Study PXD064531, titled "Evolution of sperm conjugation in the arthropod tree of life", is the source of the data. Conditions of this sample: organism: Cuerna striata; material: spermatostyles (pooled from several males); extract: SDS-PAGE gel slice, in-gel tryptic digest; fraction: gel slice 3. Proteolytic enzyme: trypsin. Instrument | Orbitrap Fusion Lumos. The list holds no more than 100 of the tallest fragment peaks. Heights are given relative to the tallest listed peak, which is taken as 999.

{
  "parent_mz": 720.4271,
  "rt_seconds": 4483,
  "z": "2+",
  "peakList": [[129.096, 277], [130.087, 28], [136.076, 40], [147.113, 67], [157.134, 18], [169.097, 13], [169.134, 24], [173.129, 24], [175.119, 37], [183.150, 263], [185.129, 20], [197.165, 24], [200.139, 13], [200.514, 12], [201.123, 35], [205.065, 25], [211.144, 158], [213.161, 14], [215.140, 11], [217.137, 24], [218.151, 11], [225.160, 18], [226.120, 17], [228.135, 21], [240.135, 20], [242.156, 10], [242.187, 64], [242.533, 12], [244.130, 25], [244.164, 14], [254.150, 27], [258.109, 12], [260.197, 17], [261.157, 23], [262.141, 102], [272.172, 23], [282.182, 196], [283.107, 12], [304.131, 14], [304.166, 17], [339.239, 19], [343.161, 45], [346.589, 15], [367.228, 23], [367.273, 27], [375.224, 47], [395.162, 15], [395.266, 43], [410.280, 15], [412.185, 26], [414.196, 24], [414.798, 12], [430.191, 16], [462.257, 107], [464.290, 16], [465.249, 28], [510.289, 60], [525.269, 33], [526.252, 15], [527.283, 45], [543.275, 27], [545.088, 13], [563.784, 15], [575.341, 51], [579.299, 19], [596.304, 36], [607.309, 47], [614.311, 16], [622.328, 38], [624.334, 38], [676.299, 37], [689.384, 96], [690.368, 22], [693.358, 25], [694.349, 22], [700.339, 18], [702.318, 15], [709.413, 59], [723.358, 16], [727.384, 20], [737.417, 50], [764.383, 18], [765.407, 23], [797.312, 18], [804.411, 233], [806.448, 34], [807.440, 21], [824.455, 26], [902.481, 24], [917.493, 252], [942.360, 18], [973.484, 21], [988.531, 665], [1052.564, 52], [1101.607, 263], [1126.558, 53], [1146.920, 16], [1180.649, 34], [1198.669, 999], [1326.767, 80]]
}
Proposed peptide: IKPLAIDNLSIDK [high]
Molecular formula: C65H114N16O20
Calculated monoisotopic mass: 1438.8395 Da
Bond coverage: 12 of 12
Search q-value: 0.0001
Protein match: Troponin T (g.23466, A0A1B6EZM5)
Observed mass: 1438.840 Da
Order taken from the database: none
Interpreted peaks: 130.087 y(1)-NH3, 147.113 y(1), 157.134 LA-CO internal, 173.129 LS-CO internal, 183.150 PL-CO internal, 185.129 LA internal, 200.139 NL-CO internal, 201.123 LS internal, 211.144 PL internal, 225.160 b(2)-NH3, 228.135 NL internal, 242.187 b(2), 244.130 y(2)-H2O, 262.141 y(2), 282.182 PLA internal, 339.239 b(3), 343.161 IDN internal, 375.224 y(3), 395.266 PLAI internal, 410.280 KPLA internal, 414.196 AIDN internal, 430.191 DNLS internal, 462.257 y(4), 510.289 PLAID internal, 575.341 y(5), 624.334 PLAIDN internal, 689.384 y(6), 804.411 y(7), 917.493 y(8), 988.531 y(9), 1101.607 y(10), 1180.649 y(11)-H2O, 1198.669 y(11), 1326.767 y(12)